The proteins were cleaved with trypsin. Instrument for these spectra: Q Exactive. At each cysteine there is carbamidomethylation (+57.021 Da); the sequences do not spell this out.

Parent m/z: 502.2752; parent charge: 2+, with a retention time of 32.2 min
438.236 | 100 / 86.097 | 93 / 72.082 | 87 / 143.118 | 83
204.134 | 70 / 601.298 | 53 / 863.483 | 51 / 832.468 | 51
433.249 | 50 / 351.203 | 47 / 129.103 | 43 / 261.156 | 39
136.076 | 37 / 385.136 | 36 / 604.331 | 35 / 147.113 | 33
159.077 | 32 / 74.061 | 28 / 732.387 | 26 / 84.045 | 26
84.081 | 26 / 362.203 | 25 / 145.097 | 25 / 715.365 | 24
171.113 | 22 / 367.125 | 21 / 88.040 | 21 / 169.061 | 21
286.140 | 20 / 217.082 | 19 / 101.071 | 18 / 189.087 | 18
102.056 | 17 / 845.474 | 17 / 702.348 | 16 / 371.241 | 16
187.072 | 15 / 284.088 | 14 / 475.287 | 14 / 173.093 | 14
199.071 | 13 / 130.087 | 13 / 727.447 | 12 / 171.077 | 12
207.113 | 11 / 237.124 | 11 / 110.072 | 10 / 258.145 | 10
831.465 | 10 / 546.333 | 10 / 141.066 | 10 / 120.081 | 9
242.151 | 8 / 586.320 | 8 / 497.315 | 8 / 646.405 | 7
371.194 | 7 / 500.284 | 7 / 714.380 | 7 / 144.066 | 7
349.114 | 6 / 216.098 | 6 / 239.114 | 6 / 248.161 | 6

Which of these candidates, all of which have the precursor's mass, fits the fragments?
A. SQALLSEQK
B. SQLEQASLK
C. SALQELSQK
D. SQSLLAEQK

C, namely SALQELSQK. b and y ions matched to peaks: 3 for A, 3 for B, 7 for C and 2 for D.

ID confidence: very strong
Peaks accounted for: 86.097: L/I immonium | 129.103: y1-H2O | 604.331: y5 | 147.113: y1 | 159.077: b2 | 732.387: y6 | 84.045: E-H2O immonium | 84.081: K-NH3 immonium | 362.203: y3 | 715.365: y6-NH3 | 101.071: Q immonium | 102.056: E immonium | 845.474: y7 | 475.287: y4 | 130.087: y1-NH3 | 258.145: y2-NH3 | 141.066: b2-H2O | 586.320: y5-H2O | 371.194: LQE internal | 714.380: y6-H2O
Looks chimeric with: EGDTYSFGK (2+), giving 187.072: b2 | 204.134: y2 | 351.203: y3 | 438.236: y4 | 601.298: y5 | 702.348: y6